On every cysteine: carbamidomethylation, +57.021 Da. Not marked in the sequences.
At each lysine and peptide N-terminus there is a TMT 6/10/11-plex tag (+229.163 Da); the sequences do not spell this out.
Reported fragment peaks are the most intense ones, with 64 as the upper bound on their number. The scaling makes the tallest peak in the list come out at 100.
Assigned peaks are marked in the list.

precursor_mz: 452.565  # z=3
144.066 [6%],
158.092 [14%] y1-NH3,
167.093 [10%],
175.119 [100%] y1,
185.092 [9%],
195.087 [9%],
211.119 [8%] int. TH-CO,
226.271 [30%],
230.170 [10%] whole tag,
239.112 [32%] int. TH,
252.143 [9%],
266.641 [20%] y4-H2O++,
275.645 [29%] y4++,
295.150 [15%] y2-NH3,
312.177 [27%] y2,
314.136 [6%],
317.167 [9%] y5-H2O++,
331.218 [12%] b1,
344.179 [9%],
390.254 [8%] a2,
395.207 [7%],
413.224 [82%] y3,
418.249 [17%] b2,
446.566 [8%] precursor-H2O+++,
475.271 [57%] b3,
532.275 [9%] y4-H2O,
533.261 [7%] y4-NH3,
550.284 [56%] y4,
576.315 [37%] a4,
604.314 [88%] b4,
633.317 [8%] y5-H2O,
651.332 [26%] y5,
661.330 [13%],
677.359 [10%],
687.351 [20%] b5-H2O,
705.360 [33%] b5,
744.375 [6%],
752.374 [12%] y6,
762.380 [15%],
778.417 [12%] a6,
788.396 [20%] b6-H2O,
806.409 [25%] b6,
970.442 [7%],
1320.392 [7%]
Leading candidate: TSGETTHTHR
P(correct): 99%
Close rivals: nothing close
Monoisotopic mass: 1354.6792 Da
Matched intensity: 84%
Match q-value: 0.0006
Source protein: Proliferation marker protein Ki-67 (MKI67, P46013)
Location: 1047-1056
Taxon: Homo sapiens

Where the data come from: Sample: Homo sapiens. Sample details: strain: SaOS-2; material: osteosarcoma cells; tmt mix: MST4 overexpression and empty vector control, three replicates each. The protease here was trypsin. Acquisition details: instrument Orbitrap Fusion, fragmentation HCD.